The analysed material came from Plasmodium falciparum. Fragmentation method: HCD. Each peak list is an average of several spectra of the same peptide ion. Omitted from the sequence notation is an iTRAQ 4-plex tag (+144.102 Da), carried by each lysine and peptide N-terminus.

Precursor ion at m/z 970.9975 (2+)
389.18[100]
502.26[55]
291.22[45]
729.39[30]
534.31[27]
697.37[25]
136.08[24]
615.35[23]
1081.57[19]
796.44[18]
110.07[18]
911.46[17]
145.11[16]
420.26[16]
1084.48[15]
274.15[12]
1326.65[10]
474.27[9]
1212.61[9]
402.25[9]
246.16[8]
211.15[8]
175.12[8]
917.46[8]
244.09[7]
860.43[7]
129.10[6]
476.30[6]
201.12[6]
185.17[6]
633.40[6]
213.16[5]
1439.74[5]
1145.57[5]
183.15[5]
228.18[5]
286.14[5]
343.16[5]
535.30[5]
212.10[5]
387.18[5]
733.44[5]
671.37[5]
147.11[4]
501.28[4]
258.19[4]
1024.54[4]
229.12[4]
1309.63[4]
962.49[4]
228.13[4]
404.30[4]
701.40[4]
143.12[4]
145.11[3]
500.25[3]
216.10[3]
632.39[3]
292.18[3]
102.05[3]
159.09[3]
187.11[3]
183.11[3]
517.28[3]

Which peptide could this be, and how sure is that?
EDILNMGIDVYNEK [99%]

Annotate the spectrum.
102.05 [imm E], 136.08 [imm Y], 145.11 [intact tag], 201.12 [int(DI-CO)], 216.10 [int(NE-CO)], 228.13 [int(LN)], 229.12 [int(DI)], 244.09 [int(NE)], 246.16 [a1], 274.15 [b1], 286.14 [int(GID)], 291.22 [y1], 389.18 [b2], 402.25 [y2-H2O], 420.26 [y2], 474.27 [a3], 502.26 [b3], 517.28 [y3-NH3], 615.35 [b4], 697.37 [y4], 701.40 [a5], 729.39 [b5], 796.44 [y5], 860.43 [b6], 911.46 [y6], 917.46 [b7], 962.49 [prec-NH3^2+], 1024.54 [y7], 1081.57 [y8], 1145.57 [b9], 1212.61 [y9], 1309.63 [y10-NH3], 1326.65 [y10], 1439.74 [y11]